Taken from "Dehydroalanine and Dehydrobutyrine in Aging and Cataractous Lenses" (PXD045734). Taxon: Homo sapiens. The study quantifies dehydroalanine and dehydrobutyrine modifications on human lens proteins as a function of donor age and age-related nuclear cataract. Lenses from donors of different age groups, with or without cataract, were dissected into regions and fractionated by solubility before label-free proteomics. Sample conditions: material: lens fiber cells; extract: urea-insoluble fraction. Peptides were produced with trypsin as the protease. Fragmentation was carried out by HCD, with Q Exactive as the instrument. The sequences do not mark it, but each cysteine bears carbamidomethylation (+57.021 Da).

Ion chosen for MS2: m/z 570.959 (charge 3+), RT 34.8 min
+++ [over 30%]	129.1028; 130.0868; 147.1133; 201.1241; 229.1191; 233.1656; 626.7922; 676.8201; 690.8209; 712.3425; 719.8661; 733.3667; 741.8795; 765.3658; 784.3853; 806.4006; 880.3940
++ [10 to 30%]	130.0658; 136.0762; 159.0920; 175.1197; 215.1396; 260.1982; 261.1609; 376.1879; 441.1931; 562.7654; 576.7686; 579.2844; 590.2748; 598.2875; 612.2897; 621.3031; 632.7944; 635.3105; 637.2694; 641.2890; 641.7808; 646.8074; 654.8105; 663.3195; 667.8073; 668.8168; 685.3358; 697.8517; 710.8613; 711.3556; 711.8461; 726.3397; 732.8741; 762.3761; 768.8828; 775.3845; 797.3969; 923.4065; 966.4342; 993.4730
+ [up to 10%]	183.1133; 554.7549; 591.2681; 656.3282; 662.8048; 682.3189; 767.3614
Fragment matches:
y1 +K	147.1133
y2 +I	260.1982
y11^2	621.3031
y12^2 +Q	685.3358
y13^2 +L	741.8795
y14^2 +E	806.4006
b2 +VE	229.1191
y1-H2O	129.1028
y1-NH3	130.0868
y12-NH3^2	676.8201
y13-H2O^2	732.8741
y13-NH3^2	733.3667
y14-H2O^2	797.3969
a2	201.1241
Interpretation: VELQAQTTTLEQAIK + a calcium ion in place of two protons (+37.947 Da) (site open) (40%) / something else (60%)
Measured neutral mass: 1709.855 Da